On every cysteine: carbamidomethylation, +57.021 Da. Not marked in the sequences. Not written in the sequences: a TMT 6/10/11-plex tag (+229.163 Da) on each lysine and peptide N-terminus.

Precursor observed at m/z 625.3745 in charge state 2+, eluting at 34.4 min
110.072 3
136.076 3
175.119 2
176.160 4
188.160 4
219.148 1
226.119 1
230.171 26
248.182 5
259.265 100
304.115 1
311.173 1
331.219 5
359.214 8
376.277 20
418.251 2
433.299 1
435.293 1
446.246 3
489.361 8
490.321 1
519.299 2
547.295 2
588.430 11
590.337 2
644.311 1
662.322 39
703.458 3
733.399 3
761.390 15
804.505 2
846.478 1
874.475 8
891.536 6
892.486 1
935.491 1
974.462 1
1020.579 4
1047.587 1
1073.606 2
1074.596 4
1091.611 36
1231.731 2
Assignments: 376.277: y1; 489.361: y2; 588.430: y3; 703.458: y4; 804.505: y5; 891.536: y6; 359.214: b1; 446.246: b2; 547.295: b3; 662.322: b4; 761.390: b5; 874.475: b6; 644.311: b4-H2O; 331.219: a1; 418.251: a2; 519.299: a3; 733.399: a5; 846.478: a6; 304.115: int STD; 230.171: cleaved tag
Putative peptide: ESTDVIK
Est. probability: 99%
Molecular formula: C49[13C]8H98N10[15N]2O18 | Calculated monoisotopic mass: 1248.7331 Da | Mass error: +1.1 ppm | Matched intensity: 48% | Protein match: Uncharacterized membrane protein YhaH (yhaH, O07516) | Position in protein: 68-74 | Protein's organism: Bacillus subtilis | Measured neutral mass: 1248.734 Da | Order not fixed by the main ion series: none

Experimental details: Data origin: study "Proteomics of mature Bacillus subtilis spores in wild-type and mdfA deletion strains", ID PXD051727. The origin of the sample is Bacillus subtilis PY79. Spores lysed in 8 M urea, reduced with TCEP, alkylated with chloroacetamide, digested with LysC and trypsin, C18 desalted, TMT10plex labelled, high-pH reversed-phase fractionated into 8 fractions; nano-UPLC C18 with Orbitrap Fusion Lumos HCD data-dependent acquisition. Recorded for this sample: strain: PY79; material: mature spores; extract: high pH reversed-phase peptide fraction; fraction: 1. Cleavage enzyme: trypsin.